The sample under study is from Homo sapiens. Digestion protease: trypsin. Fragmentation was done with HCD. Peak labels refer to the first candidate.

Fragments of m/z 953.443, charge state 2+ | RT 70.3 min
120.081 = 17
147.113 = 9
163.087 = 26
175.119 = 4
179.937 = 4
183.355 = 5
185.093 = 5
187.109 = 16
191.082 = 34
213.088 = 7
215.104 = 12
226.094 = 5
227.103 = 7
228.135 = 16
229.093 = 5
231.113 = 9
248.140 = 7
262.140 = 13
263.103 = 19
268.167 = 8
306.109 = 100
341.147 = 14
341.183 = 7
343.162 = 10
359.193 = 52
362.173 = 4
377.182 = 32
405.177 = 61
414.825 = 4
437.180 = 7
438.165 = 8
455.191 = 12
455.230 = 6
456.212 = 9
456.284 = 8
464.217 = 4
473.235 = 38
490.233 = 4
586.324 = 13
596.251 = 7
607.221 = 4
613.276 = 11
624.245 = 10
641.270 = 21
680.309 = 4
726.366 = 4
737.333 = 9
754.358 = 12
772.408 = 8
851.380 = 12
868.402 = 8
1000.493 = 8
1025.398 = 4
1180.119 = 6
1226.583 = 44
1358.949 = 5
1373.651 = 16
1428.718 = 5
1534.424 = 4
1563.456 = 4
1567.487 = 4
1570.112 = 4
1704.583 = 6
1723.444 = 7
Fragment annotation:
y1 147.113
y2 262.140
y3 359.193
y4 473.235
y5 586.324
y6 772.408
y8 1000.493
y10 1226.583
y11 1373.651
b1 191.082
b2 306.109
b3 405.177
b5 680.309
y3-H2O 341.183
y4-H2O 455.230
y4-NH3 456.212
a1 163.087
a3 377.182
internal PD-CO 185.093
internal DV-CO 187.109
internal PD 213.088
internal DV 215.104
internal PE 227.103
internal VQ 228.135
internal NN 229.093
internal PEN 341.147
internal DVQ 343.162
internal PENN 455.191
internal DVQF 490.233
internal PENNW 641.270
internal PENNWI 754.358
imm(F) 120.081
Candidate: (carb)-FDVQFPENNWINPDK [very high]
Backbone bonds with an ion: 12 of 14
Protein match: DnaJ homolog subfamily A member 2 (DNAJA2, O60884)
Protein positions: 333-347
Organism: Homo sapiens
Measured neutral mass: 1904.871 Da
Order taken from the database: P6-E7